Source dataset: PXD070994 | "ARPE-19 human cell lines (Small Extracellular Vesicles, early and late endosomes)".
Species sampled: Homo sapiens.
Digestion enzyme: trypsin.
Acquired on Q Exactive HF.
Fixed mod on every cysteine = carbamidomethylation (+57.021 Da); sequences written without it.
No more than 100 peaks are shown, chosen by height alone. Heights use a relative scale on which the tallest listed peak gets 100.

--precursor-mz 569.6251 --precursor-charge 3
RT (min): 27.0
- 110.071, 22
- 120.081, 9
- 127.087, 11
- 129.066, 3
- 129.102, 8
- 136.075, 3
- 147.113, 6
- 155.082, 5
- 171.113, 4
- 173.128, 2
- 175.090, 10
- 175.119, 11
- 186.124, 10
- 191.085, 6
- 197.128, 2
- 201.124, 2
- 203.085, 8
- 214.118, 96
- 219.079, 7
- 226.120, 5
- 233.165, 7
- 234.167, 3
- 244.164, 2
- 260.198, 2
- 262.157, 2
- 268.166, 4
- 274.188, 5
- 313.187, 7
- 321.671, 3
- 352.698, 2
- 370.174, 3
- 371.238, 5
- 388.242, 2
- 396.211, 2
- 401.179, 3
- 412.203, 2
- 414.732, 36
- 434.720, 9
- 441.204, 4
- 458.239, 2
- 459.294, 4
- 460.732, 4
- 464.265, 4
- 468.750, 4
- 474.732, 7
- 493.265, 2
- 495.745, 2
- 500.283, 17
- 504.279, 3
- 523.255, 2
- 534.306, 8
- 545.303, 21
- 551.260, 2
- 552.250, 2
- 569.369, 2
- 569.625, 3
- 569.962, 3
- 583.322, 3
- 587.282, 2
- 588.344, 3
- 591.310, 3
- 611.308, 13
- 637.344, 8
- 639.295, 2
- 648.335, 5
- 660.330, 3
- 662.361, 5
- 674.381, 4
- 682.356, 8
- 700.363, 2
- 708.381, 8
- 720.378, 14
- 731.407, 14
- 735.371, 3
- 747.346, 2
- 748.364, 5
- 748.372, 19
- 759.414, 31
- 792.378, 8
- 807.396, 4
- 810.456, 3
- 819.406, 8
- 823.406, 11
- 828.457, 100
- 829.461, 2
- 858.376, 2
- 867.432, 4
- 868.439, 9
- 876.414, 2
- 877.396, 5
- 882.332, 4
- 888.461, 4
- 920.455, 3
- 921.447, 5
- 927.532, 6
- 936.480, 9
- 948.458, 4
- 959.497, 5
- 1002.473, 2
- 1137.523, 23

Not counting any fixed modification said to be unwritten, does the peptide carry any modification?
Modifications to report: none.

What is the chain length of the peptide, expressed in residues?
The peptide has 14 residues.

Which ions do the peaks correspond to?
175.119 -> y1 +R, 274.188 -> y2 +V, 371.238 -> y3 +P, 186.124 -> y3++, 534.306 -> y4 +Y, 662.361 -> y5 +Q, 759.414 -> y6 +P, 888.461 -> y7 +E, 959.497 -> y8 +A, 401.179 -> b3 +DER, 611.308 -> b5 +PI, 748.372 -> b6 +H, 819.406 -> b7 +A, 948.458 -> b8 +E, 474.732 -> b8++, 523.255 -> b9++ +P, 587.282 -> b10++ +Q, 583.322 -> a5, 720.378 -> a6, 920.455 -> a8, 569.625 -> p+++, 110.071 -> imm(H), 136.075 -> imm(Y), 569.962 -> p+++ M+1

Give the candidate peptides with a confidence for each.
DERPIHAEPQYPVR
Confidence in the match: confident, 99%
Next best: none

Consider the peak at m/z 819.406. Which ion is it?
m/z 819.406 is labelled b7, which refers to the first 7 residues (DERPIHA), charge 1+.

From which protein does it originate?
Cadherin-2 (CDH2, P19022), residues 810 to 823.

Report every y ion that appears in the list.
y1, y2, y3, y4, y5, y6, y7 and y8.